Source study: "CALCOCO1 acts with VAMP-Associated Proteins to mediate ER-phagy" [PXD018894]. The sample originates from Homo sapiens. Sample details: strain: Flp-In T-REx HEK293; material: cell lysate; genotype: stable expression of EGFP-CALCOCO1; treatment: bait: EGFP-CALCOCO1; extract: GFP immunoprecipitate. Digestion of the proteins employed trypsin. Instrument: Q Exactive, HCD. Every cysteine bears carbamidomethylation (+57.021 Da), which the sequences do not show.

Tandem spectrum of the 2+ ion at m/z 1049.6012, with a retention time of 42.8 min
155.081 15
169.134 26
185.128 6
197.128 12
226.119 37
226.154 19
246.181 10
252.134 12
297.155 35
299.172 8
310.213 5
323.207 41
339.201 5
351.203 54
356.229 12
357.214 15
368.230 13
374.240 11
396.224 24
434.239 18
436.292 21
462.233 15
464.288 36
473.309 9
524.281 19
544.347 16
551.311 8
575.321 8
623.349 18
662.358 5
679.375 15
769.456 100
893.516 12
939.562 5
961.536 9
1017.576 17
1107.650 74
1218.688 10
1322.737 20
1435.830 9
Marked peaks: y2 246.181, y3 374.240, y4 473.309, y5 544.347, y7 769.456, y9 939.562, y11 1107.650, y13 1322.737, y14 1435.830, y18++ 893.516, b2 185.128, y3-H2O 356.229, y3-NH3 357.214, y12-NH3 1218.688, internal PAG 226.119, internal PGP 252.134, internal AQP 297.155, internal QAV 299.172, internal PVL 310.213, internal IPQ 339.201, internal PGPV 351.203, internal GIPQ 396.224, internal PGPVL 464.288, internal PQAVQ 524.281, internal PQAVQV 623.349
Best match: LAQPGPVLSQPAGIPQAVQVK (confidence 99%)
Mods: none | Molecular formula: C95H160N26O27 | Matched intensity: 70% | Backbone bonds with an ion: 11 of 20 | Protein: Transcription initiation factor TFIID subunit 4B (TAF4B, Q92750) | Species: Homo sapiens | Order taken from the database: L1-A2, P4-V7, S9-Q10, P11-A12, G13-I14, P15-Q16, V20-K21